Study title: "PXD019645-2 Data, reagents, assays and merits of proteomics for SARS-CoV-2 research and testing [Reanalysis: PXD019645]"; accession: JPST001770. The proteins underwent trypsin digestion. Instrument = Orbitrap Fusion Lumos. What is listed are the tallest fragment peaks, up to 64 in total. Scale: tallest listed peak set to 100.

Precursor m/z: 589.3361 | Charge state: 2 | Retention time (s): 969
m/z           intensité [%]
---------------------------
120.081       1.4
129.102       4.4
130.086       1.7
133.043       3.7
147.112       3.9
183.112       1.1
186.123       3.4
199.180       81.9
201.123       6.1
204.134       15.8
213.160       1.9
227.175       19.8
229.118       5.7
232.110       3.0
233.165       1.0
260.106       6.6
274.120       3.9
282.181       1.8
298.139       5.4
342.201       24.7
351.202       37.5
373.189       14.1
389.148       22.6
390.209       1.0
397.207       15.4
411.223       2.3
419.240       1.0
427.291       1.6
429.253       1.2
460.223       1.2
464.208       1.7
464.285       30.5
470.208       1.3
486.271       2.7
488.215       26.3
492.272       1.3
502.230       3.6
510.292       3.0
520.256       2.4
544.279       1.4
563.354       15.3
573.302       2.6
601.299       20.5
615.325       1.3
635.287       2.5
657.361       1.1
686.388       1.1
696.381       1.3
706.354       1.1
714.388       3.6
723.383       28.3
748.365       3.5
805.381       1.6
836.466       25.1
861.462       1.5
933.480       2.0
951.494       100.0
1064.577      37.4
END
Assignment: ILDLC[+57.0215]VLFGK
Chance of being right: 99%
Alternatives: -
Precursor mass error: -0.0 ppm
Share of listed intensity explained: 88%
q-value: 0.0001
Observed mass: 1176.658 Da
Peak labels: y1+ 147.112 | y2+ 204.134 | y3+ 351.202 | y4+ 464.285 | y5+ 563.354 | y5++ 282.181 | y6+ 723.383 | y7+ 836.466 | y8+ 951.494 | y9+ 1064.577 | b2+ 227.175 | b3+ 342.201 | b6+ 714.388 | y1-H2O+ 129.102 | y1-NH3+ 130.086 | y2-H2O+ 186.123 | y6-NH3+ 706.354 | y8-H2O+ 933.480 | a2+ 199.180 | a6+ 686.388 | internal LD-CO 201.123 | internal VL 213.160 | internal LD 229.118 | internal C[+57.0215]V-CO 232.110 | internal C[+57.0215]V 260.106 | internal LC[+57.0215] 274.120 | internal LC[+57.0215]V 373.189 | internal DLC[+57.0215] 389.148 | internal LC[+57.0215]VL 486.271 | internal DLC[+57.0215]V 488.215 | internal LDLC[+57.0215] 502.230 | internal C[+57.0215]VLF 520.256 | immonium F 120.081 | immonium C(cam) 133.043